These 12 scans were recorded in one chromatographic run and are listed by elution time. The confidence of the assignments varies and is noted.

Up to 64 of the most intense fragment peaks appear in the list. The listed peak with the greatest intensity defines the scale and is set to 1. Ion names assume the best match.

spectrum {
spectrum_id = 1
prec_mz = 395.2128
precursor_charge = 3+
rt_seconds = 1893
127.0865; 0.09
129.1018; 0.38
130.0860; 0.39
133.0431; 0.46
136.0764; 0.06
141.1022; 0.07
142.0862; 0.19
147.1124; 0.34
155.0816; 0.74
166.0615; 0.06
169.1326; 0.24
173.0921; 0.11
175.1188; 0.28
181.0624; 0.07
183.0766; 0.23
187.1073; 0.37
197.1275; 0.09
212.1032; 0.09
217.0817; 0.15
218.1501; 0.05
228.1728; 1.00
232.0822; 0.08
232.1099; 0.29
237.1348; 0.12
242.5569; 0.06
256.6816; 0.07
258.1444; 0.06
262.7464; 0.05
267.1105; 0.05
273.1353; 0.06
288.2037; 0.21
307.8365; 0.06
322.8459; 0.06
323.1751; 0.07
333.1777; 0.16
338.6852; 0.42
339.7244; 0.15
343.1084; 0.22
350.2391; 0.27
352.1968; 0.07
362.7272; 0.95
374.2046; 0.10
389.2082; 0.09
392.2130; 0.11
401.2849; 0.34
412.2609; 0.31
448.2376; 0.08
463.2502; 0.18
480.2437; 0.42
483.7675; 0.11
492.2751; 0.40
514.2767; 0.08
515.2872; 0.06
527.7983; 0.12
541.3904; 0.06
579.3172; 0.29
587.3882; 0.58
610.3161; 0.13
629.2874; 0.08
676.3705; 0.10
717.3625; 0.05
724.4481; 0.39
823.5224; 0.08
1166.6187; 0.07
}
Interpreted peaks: 175.1188 [y1+ +R] | 288.2037 [y2+ +L] | 401.2849 [y3+ +I] | 587.3882 [y4+ +K(+58.01)] | 724.4481 [y5+ +H] | 362.7272 [y5++] | 823.5224 [y6+ +V] | 412.2609 [y6++] | 492.2751 [y7++ +C(+57.02)] | 527.7983 [y8++ +A] | 352.1968 [y8+++] | 483.7675 [y7-NH3++] | 183.0766 [b2-H2O+] | 343.1084 [b3-H2O+] | 173.0921 [a2+] | 389.2082 [p-H2O+++] | 133.0431 [Imm-C(cam)]
Call: EAC(+57.02)VHK(+58.01)ILR [75%]

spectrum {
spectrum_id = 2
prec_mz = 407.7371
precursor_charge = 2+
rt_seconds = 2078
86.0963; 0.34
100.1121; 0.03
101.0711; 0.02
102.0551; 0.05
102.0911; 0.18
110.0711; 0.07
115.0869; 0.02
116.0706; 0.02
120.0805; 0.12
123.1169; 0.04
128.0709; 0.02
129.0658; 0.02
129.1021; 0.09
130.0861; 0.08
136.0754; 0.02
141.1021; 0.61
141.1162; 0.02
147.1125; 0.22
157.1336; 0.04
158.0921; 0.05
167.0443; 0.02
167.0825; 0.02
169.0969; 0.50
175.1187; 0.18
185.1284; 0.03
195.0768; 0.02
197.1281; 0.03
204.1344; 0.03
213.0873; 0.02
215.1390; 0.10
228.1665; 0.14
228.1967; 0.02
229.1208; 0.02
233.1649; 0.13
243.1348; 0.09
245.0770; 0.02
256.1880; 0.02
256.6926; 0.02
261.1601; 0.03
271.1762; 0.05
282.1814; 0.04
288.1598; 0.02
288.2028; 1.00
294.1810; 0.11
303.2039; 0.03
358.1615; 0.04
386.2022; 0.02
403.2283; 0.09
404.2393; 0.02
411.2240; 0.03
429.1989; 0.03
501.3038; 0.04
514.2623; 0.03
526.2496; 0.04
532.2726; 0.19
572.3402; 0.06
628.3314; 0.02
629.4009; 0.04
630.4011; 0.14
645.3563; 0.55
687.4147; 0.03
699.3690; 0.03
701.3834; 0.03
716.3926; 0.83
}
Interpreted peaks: 147.1125 [y1+ +K] | 204.1344 [y2+ +G] | 303.2039 [y3+ +V] | 501.3038 [y5+ +PT] | 572.3402 [y6+ +A] | 701.3834 [y7+ +E] | 243.1348 [b2+ +LE] | 411.2240 [b4+ +AP] | 129.1021 [y1-H2O+] | 130.0861 [y1-NH3+] | 215.1390 [a2+] | 86.0963 [Imm-L/I] | 102.0551 [Imm-E]
Call: LEAPTVGK [90%]
Modified residues: none
Chemical formula: C36H63N9O12
Peptide ends: one end was not made by the enzyme

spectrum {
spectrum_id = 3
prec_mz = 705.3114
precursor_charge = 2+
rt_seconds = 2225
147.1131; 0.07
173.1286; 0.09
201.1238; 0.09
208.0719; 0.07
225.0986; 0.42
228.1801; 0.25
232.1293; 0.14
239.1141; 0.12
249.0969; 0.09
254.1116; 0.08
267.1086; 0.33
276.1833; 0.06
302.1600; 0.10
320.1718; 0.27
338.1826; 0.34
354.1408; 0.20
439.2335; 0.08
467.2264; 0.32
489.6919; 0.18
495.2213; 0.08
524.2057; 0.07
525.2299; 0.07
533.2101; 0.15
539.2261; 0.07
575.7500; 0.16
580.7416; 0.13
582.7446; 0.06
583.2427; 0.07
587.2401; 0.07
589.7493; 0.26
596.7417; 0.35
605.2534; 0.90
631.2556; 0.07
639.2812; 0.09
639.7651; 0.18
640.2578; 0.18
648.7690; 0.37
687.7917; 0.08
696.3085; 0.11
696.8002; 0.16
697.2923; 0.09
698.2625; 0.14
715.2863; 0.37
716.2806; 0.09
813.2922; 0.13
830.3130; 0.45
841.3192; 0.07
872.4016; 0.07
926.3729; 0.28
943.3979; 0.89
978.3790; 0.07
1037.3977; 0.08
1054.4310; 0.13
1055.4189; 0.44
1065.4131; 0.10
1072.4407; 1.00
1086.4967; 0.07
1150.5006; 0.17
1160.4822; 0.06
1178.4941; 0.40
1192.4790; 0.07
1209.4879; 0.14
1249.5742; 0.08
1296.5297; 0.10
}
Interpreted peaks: 232.1293 [y2+ +VN] | 715.2863 [y7+] | 830.3130 [y8+ +D] | 943.3979 [y9+ +L] | 1072.4407 [y10+ +E] | 605.2534 [y11++ +H] | 1296.5297 [y12+ +S] | 648.7690 [y12++] | 201.1238 [b2+ +IS] | 338.1826 [b3+ +H] | 467.2264 [b4+ +E] | 1178.4941 [b11+] | 589.7493 [b11++] | 639.2812 [b12++ +V] | 698.2625 [y7-NH3+] | 813.2922 [y8-NH3+] | 926.3729 [y9-NH3+] | 1054.4310 [y10-H2O+] | 1055.4189 [y10-NH3+] | 1192.4790 [y11-NH3+] | 596.7417 [y11-NH3++] | 639.7651 [y12-H2O++] | 640.2578 [y12-NH3++] | 320.1718 [b3-H2O+] | 1160.4822 [b11-H2O+] | 580.7416 [b11-H2O++] | 173.1286 [a2+] | 439.2335 [a4+] | 1150.5006 [a11+] | 696.3085 [p-H2O++] | 696.8002 [p-NH3++] | 225.0986 [int. SH] | 239.1141 [int. HE-CO] | 249.0969 [int. HE-H2O] | 267.1086 [int. HE] | 354.1408 [int. SHE] | 495.2213 [int. HELD]
Call: ISHELDSASSEVN + a sodium ion in place of a proton (+21.982 Da) (site open) [90%]

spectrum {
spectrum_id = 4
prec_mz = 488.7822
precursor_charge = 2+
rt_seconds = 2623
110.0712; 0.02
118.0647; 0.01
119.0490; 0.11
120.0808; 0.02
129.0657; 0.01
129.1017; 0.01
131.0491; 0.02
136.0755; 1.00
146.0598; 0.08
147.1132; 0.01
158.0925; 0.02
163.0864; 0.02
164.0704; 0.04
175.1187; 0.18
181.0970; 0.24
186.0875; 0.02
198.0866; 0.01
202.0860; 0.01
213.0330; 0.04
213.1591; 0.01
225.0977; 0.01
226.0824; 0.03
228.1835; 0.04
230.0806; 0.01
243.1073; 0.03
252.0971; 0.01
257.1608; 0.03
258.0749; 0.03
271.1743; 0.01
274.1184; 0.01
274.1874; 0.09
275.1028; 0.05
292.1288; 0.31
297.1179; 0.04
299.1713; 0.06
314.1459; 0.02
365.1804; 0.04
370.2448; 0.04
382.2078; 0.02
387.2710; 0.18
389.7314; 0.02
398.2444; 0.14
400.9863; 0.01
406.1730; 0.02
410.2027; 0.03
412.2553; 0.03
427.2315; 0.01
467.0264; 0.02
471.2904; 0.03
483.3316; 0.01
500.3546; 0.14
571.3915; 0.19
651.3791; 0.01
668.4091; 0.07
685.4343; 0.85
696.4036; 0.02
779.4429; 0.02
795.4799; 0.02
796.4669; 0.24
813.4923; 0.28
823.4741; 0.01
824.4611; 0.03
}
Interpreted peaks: 175.1187 [y1+ +R] | 500.3546 [y4+ +VLL] | 571.3915 [y5+ +A] | 685.4343 [y6+ +N] | 292.1288 [b2+ +TW(+3.99)] | 406.1730 [b3+ +N] | 158.0925 [y1-NH3+] | 271.1743 [y2-NH3+] | 483.3316 [y4-NH3+] | 668.4091 [y6-NH3+] | 274.1184 [b2-H2O+]
Call: TW(+3.99)NAVLLR [85%]
Modified residues: oxidation to kynurenine on W2
Chemical formula: C44H73N13O12

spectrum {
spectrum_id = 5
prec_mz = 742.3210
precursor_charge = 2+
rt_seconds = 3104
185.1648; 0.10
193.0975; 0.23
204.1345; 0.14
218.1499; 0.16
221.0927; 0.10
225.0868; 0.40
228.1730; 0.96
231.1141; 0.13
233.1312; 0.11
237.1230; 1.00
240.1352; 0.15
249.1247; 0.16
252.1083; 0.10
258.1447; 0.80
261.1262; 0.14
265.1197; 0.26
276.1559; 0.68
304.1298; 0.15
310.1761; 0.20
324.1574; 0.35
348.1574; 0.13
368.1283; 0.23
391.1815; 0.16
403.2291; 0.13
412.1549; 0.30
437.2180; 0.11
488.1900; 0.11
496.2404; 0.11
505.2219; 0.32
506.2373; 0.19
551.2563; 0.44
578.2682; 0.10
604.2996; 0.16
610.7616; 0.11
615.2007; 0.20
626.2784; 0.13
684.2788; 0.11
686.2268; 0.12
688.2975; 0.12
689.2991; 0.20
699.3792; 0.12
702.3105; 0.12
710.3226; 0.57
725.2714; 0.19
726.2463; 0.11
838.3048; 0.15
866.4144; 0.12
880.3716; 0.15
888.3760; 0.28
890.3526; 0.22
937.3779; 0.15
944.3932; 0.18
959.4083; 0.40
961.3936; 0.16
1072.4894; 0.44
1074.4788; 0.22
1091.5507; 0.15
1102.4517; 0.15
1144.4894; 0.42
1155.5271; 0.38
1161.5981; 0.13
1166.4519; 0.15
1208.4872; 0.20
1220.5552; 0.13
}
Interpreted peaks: 276.1559 [y2+ +EK] | 391.1815 [y3+ +D] | 505.2219 [y4+ +N] | 604.2996 [y5+ +V] | 888.3760 [y7+ +FD(+21.98)] | 959.4083 [y8+ +A] | 1072.4894 [y9+ +L] | 265.1197 [b2+ +TY] | 412.1549 [b3+ +M(+15.99)] | 1208.4872 [b10+] | 258.1447 [y2-H2O+] | 488.1900 [y4-NH3+] | 1155.5271 [y10-CH4SO+] | 348.1574 [b3-CH4SO+] | 578.2682 [b5-H2O+] | 961.3936 [b8-H2O+] | 1144.4894 [b10-CH4SO+] | 237.1230 [a2+] | 710.3226 [p-CH4SO++]
Call: TYM(+15.99)LAFDVNDEK plus a sodium ion in place of a proton (+21.982 Da), site not determined [90%]

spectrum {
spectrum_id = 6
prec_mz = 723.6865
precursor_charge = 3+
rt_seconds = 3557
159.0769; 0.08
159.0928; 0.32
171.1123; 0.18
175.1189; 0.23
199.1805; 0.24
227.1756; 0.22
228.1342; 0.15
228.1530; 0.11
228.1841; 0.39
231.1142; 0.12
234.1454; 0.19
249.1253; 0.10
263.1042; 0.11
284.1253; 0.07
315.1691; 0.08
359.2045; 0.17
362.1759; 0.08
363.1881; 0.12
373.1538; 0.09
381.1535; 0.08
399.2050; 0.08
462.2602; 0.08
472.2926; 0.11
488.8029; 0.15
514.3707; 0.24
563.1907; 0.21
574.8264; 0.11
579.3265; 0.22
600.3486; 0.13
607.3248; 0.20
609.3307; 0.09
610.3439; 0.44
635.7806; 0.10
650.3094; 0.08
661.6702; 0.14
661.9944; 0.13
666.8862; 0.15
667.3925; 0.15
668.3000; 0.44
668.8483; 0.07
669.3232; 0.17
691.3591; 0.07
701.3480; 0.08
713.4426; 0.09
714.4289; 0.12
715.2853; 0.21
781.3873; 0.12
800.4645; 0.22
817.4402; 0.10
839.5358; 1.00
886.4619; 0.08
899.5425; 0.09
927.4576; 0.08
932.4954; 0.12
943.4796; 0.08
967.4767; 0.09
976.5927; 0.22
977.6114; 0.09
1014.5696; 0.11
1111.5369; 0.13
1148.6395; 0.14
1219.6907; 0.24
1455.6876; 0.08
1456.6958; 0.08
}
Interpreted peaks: 175.1189 [y1+ +R] | 359.2045 [y3+ +PS] | 472.2926 [y4+ +L] | 600.3486 [y5+ +Q] | 713.4426 [y6+ +L] | 800.4645 [y7+ +S] | 899.5425 [y8+ +V] | 1014.5696 [y9+ +D] | 817.4402 [y14++] | 943.4796 [y16++ +DH] | 661.6702 [y17+++ +P] | 284.1253 [b3+ +DAP] | 635.7806 [b11++] | 228.1342 [y4-NH3++] | 159.0769 [a2+]
Call: DAPDHQELNLDVSLQLPSR plus a sodium ion in place of a proton (+21.982 Da), site not determined [90%]

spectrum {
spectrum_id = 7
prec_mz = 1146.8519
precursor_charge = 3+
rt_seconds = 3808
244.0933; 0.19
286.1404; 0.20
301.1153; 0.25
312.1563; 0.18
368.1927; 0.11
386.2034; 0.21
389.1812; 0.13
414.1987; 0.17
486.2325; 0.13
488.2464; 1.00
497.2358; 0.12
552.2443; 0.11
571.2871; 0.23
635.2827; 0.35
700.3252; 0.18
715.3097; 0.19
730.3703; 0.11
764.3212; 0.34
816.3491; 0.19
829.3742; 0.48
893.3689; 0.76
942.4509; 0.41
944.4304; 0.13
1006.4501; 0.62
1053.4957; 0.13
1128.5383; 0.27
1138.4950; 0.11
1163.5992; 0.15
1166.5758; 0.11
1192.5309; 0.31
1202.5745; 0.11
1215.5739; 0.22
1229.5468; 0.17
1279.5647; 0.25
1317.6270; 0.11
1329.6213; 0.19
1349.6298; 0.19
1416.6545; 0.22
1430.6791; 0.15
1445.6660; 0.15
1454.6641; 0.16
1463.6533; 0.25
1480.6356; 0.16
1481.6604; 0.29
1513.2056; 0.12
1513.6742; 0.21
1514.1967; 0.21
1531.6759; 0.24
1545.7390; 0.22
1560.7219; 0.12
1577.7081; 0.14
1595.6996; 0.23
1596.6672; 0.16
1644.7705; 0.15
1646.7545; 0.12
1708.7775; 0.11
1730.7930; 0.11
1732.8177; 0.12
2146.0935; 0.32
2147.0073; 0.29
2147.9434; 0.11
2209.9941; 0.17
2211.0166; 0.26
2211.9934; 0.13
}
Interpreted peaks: 488.2464 [y4+] | 635.2827 [y5+ +M(+15.99)] | 764.3212 [y6+ +E] | 893.3689 [y7+ +E] | 1006.4501 [y8+ +I] | 1192.5309 [y9+ +W] | 1279.5647 [y10+ +S] | 1480.6356 [y12+ +SN] | 2209.9941 [y18+] | 286.1404 [b3+ +GLD] | 414.1987 [b5+ +GA] | 1229.5468 [b12+] | 1454.6641 [b14+ +PQ] | 1730.7930 [b16+ +YL] | 571.2871 [y5-CH4SO+] | 700.3252 [y6-CH4SO+] | 829.3742 [y7-CH4SO+] | 942.4509 [y8-CH4SO+] | 1128.5383 [y9-CH4SO+] | 1531.6759 [y13-CH4SO+] | 497.2358 [b6-H2O+] | 386.2034 [a5+] | 244.0933 [int. DGA] | 389.1812 [int. PQY]
Call: GLDGATYDLEGHPQYLLDSNSWIEEM(+15.99)PSER [90%]
Modified residues: oxidation on M26
Chemical formula: C149H220N38O54S
Peptide ends: one end was not made by the enzyme

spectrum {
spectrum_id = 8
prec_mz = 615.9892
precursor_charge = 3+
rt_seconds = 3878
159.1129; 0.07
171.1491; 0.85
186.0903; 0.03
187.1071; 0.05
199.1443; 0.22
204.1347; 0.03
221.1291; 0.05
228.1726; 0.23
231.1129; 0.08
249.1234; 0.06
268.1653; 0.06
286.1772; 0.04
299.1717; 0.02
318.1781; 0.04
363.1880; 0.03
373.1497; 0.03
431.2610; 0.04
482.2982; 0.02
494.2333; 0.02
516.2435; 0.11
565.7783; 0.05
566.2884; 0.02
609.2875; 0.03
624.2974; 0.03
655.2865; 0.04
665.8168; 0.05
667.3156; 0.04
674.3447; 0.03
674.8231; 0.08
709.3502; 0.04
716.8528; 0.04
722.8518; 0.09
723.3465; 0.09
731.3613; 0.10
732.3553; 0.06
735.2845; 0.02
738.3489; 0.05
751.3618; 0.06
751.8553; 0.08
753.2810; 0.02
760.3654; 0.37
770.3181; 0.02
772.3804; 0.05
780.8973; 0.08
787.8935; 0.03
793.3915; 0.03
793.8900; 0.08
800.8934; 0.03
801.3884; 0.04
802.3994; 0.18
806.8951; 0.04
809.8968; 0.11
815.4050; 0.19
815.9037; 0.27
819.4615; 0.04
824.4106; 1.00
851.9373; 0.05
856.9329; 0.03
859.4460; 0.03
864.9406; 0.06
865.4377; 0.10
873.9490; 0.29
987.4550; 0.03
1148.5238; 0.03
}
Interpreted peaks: 204.1347 [y2+ +GK] | 318.1781 [y3+ +N] | 431.2610 [y4+ +L] | 770.3181 [y6+ +D(+37.95)W] | 1148.5238 [y9+ +LHQ] | 624.2974 [y10++ +V] | 674.8231 [y11++ +T] | 731.3613 [y12++ +L] | 780.8973 [y13++ +V] | 824.4106 [y14++ +S] | 873.9490 [y15++ +V] | 199.1443 [b2+ +VV] | 286.1772 [b3+ +S] | 187.1071 [y2-NH3+] | 665.8168 [y11-H2O++] | 722.8518 [y12-NH3++] | 772.3804 [y13-NH3++] | 815.4050 [y14-H2O++] | 815.9037 [y14-NH3++] | 864.9406 [y15-H2O++] | 865.4377 [y15-NH3++] | 268.1653 [b3-H2O+] | 171.1491 [a2+]
Call: VVSVLTVLHQDWLNGK with a calcium ion in place of two protons (+37.947 Da) (unlocalised) [90%]

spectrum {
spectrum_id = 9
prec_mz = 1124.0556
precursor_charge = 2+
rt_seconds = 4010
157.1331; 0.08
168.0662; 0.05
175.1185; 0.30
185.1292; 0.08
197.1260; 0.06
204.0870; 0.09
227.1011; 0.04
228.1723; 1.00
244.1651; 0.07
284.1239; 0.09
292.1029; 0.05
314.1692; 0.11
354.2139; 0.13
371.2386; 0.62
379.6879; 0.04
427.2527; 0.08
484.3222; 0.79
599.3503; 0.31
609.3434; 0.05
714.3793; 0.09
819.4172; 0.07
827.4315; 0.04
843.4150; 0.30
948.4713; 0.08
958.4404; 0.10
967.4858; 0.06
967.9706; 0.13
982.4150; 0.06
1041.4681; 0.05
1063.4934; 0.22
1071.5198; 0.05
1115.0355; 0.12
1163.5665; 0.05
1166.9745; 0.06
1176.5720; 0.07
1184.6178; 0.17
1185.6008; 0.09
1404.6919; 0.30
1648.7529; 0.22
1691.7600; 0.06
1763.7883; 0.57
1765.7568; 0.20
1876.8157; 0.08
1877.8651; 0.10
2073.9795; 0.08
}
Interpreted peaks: 175.1185 [y1+ +R] | 371.2386 [y3+ +PV] | 484.3222 [y4+ +I] | 599.3503 [y5+ +D] | 714.3793 [y6+ +D] | 843.4150 [y7+ +E] | 958.4404 [y8+ +D] | 1071.5198 [y9+ +I] | 1184.6178 [y10+ +L] | 967.4858 [y16++] | 185.1292 [b2+ +AL] | 314.1692 [b3+ +E] | 427.2527 [b4+ +I] | 819.4172 [b7+ +LQE(+21.98)] | 948.4713 [b8+ +E] | 1063.4934 [b9+ +D] | 1176.5720 [b10+ +L] | 1404.6919 [b12+ +ID] | 1648.7529 [b14+ +ED] | 1763.7883 [b15+ +D] | 354.2139 [y3-NH3+] | 157.1331 [a2+] | 1115.0355 [p-H2O++] | 197.1260 [int. PV]
Call: ALEILQEEDLIDEDDIPVR plus a sodium ion in place of a proton (+21.982 Da), site not determined [90%]

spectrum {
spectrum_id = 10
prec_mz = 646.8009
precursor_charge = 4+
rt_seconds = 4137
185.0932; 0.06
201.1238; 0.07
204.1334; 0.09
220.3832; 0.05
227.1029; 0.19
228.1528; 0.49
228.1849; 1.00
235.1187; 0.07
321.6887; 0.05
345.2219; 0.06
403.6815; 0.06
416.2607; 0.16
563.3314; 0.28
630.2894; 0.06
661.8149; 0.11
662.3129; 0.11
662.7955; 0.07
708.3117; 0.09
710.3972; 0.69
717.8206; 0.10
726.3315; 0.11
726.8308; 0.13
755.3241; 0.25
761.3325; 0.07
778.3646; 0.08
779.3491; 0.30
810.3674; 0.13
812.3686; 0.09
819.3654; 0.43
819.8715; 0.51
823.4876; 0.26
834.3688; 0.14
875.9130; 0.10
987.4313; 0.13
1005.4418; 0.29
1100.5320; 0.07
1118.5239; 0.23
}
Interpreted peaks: 204.1334 [y2+ +GK] | 661.8149 [y11++] | 726.3315 [y12++ +E] | 819.3654 [y13++ +W] | 875.9130 [y14++ +I] | 1118.5239 [y18++] | 834.3688 [b8+] | 717.8206 [y12-NH3++] | 810.3674 [y13-H2O++] | 662.3129 [y11++ M+1] | 726.8308 [y12++ M+1] | 819.8715 [y13++ M+1]
Call: SM(+15.99)GGKEDLIWELLNQAQEHFGK with a calcium ion in place of two protons (+37.947 Da); the site is not settled [40%]

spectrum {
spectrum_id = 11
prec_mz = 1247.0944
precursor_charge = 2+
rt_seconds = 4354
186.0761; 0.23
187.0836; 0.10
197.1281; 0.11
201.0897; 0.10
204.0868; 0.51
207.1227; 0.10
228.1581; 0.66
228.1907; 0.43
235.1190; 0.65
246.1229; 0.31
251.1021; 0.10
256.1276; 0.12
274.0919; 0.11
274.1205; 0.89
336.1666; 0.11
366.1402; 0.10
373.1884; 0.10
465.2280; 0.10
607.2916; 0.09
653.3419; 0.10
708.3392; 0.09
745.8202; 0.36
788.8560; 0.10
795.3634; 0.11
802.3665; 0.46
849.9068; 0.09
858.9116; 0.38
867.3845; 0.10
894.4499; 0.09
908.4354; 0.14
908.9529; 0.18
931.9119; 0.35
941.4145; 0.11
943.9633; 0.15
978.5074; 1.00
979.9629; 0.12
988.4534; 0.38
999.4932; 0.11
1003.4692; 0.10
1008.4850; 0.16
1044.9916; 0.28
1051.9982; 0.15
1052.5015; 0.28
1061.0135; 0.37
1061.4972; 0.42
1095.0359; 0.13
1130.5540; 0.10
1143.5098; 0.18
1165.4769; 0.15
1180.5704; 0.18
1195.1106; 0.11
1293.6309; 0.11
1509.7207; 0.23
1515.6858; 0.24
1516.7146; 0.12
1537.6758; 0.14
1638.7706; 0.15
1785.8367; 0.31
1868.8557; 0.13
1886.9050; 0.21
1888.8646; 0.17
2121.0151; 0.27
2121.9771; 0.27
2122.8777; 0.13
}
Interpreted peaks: no assignments
Call: unknown

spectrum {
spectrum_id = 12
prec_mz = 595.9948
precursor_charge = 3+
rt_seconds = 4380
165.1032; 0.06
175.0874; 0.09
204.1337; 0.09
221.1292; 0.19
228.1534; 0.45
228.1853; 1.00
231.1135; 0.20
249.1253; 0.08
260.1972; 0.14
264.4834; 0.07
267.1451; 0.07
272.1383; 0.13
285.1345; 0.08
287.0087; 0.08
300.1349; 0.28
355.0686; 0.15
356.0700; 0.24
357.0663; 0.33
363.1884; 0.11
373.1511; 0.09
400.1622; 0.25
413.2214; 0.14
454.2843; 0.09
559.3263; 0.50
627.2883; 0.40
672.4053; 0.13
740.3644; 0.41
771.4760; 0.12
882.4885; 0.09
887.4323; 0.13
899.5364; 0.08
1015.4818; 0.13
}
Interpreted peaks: 260.1972 [y2+ +LK] | 559.3263 [y4+ +PW(+15.99)] | 672.4053 [y5+ +L] | 771.4760 [y6+ +V] | 899.5364 [y7+ +Q] | 400.1622 [b3+ +DFH] | 627.2883 [b5+ +IN] | 740.3644 [b6+ +L] | 887.4323 [b7+ +F] | 1015.4818 [b8+ +Q] | 413.2214 [int. LPW(+15.99)]
Call: DFHINLFQVLPW(+15.99)LK [50%] / DFHINLFQVLP(+15.99)WLK [25%]
These differ only in where the modification sits.

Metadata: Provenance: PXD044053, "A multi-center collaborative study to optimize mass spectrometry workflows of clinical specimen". Material from Homo sapiens was analysed. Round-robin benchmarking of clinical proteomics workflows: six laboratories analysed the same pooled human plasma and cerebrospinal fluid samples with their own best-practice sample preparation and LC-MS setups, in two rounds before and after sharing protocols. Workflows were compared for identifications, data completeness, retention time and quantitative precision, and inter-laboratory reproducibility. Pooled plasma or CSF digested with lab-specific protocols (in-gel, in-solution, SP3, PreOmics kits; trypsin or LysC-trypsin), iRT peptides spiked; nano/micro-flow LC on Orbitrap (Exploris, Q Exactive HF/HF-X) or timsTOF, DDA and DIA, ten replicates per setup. Proteins were cut into peptides with trypsin. These are HCD spectra.